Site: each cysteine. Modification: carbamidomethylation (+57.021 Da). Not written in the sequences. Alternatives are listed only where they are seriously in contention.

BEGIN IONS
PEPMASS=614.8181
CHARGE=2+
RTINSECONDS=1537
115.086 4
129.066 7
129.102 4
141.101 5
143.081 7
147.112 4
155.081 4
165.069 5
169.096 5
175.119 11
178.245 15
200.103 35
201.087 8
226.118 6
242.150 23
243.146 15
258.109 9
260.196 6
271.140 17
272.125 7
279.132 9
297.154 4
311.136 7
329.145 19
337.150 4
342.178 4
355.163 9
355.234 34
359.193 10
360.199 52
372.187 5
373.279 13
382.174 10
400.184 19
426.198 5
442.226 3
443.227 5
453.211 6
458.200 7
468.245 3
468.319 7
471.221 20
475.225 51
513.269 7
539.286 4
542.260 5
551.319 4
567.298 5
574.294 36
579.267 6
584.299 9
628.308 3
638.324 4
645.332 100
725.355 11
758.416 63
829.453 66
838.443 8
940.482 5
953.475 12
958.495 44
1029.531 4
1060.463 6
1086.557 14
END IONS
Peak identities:
  645.332 y6
  829.453 y8
  758.416 y7
  360.199 y3
  475.225 y4
  958.495 y9
  574.294 y5
  200.103 b3
  355.234 internal AIAV
  471.221 b6
  329.145 internal AGAE
  400.184 b5
  271.140 b4
  243.146 a4
  1086.557 y11
  175.119 y1
  382.174 b5-18
  258.109 internal GAE
  584.299 b7
  201.087 internal AE
  143.081 b2
  129.066 internal AG
  458.200 y4-17
  272.125 internal AEA
  453.211 b6-18
  443.227 a6
  940.482 y9-18
  372.187 a5
  1029.531 y10
  115.086 a2
  628.308 y6-17
Proposed sequence: AAGAEAIAVN[Deamidated]GQR (confident)
Elemental formula: C50H85N17O19; Monoisotopic mass: 1227.6208 Da; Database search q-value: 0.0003; Observed mass: 1227.622 Da; Stretches of unproven order: G11-Q12

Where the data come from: Sample origin: Moorella thermoacetica ATCC 39073. Sample details: strain: ATCC 39073. Protein cleavage by trypsin. Peptides were fragmented with HCD and the spectra were recorded on Orbitrap Fusion Lumos.